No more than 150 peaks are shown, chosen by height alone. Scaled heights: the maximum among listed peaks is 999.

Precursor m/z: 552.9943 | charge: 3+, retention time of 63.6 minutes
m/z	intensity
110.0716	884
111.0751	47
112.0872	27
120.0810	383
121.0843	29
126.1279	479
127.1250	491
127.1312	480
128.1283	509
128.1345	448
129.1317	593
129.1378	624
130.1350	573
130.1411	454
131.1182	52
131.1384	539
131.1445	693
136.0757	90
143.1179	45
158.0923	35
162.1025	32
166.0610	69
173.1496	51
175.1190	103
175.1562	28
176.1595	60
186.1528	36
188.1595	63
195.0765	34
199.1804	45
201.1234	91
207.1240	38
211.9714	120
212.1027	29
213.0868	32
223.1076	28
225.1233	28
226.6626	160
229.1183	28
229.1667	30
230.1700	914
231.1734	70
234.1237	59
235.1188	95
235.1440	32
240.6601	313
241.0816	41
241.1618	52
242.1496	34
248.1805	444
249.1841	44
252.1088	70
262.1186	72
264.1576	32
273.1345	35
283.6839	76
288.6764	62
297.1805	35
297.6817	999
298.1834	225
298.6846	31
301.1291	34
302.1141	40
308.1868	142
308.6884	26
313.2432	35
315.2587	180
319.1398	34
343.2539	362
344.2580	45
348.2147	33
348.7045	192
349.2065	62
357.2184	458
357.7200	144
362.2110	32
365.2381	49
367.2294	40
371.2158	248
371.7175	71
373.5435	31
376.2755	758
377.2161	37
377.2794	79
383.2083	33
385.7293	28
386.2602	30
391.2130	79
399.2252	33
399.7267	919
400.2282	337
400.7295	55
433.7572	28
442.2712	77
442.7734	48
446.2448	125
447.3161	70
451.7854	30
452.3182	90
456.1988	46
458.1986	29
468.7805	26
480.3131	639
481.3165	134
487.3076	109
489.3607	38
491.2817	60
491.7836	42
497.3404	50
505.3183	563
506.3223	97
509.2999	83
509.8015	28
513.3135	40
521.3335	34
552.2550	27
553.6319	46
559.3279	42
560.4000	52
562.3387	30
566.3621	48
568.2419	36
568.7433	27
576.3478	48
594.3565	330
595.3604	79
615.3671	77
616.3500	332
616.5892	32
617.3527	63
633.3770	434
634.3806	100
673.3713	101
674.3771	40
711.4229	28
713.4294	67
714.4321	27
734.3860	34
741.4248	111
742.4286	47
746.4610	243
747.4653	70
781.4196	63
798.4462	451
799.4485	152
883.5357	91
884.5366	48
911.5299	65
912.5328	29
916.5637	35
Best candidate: (+229.16)-IHNFGIIQEK(+229.16) (99%)
Modified residues: a TMT 6/10/11-plex tag on the N-terminus and a TMT 6/10/11-plex tag on K10
Elemental formula: C71[13C]8H127N17[15N]2O19
Theoretical neutral mass: 1655.9765 Da
Error: -9.3 ppm
Explained intensity: 79%
Backbone bonds with an ion: 9 of 9
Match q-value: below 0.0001
From protein: Very long-chain specific acyl-CoA dehydrogenase, mitochondrial (ACADVL, A0A3Q2H2J1)
Observed mass: 1655.961 Da
Order not shown by the fragments: none
Ions assigned:
immonium H 110.0716
immonium H M+1 111.0751
immonium F 120.0810
immonium F M+1 121.0843
reporter ion 126.1279
reporter ion 127.1250
reporter ion 127.1312
reporter ion 128.1283
reporter ion 128.1345
reporter ion 129.1317
reporter ion 129.1378
reporter ion 130.1350
reporter ion 130.1411
reporter ion 131.1384
reporter ion 131.1445
whole tag 230.1700
whole tag M+1 231.1734
int. NF-28 234.1237
b2(2+) 240.6601
b2(2+) M+1 241.1618
int. IQ 242.1496
int. HN 252.1088
int. NF 262.1186
b3-18(2+) 288.6764
b3(2+) 297.6817
b3(2+) M+1 298.1834
b3(2+) M+2 298.6846
y3-18(2+) 308.1868
y3-18(2+) M+1 308.6884
a1 315.2587
int. NFG 319.1398
b1 343.2539
b1 M+1 344.2580
b4-18(2+) 362.2110
b4(2+) 371.2158
b4(2+) M+1 371.7175
y1 376.2755
y1 M+1 377.2794
b5-17(2+) 391.2130
b5(2+) 399.7267
b5(2+) M+1 400.2282
b5(2+) M+2 400.7295
a2 452.3182
int. HNFG 456.1988
b2 480.3131
b2 M+1 481.3165
y2-18 487.3076
y2 505.3183
y2 M+1 506.3223
a3 566.3621
b3-18 576.3478
b3 594.3565
b3 M+1 595.3604
y3-18 615.3671
y3-17 616.3500
y3-17 M+1 617.3527
y3 633.3770
y3 M+1 634.3806
a4 713.4294
a4 M+1 714.4321
b4 741.4248
b4 M+1 742.4286
y4 746.4610
y4 M+1 747.4653
b5-17 781.4196
b5 798.4462
b5 M+1 799.4485
a6 883.5357
a6 M+1 884.5366
b6 911.5299
b6 M+1 912.5328
y6 916.5637

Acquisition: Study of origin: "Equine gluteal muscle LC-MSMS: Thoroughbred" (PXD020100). Sample species: Equus caballus. Sample conditions: strain: Thoroughbred; material: gluteus medius muscle; mixed groups: 5 RER-susceptible and 5 control horses in one TMT11 multiplex. The proteins were cleaved with trypsin. Acquisition was done on Q Exactive HF.